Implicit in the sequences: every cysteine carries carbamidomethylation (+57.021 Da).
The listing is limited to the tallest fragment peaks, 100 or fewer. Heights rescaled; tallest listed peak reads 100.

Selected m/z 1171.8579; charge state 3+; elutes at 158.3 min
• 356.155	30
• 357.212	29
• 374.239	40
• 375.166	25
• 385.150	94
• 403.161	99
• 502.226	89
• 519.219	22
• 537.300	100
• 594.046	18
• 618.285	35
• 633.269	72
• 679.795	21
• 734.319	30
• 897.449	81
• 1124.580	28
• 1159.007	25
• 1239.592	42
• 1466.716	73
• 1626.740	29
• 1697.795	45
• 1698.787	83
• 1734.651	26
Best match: (ac)-SSWVMTCAYAPSGNYVACGGLDNICSIYNLK
Confidence: 40%
Alternative assignments: another sequence or form [60%]
Precursor neutral mass: 3512.552 Da
Identified fragments: 356.155 = int. PSGN, 357.212 = y3-17, 374.239 = y3, 375.166 = a3, 385.150 = b3-18, 403.161 = b3, 502.226 = b4, 519.219 = int. PSGNY, 537.300 = y4, 618.285 = int. PSGNYV, 633.269 = b5, 734.319 = b6, 897.449 = y7, 1124.580 = y9, 1239.592 = y10, 1466.716 = y13, 1626.740 = y14, 1697.795 = y15, 1698.787 = y15 13C

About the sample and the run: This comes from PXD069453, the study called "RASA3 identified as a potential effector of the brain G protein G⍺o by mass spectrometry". Biological source: Mus musculus. Sample conditions: material: whole brain lysate immunoprecipitate; treatment: anti-Gαo IP, GDP; dose: 100 µM nucleotide; extract: gel plug in-gel tryptic digest. Cleavage enzyme: trypsin. Spectra were recorded on Q Exactive Plus using HCD fragmentation.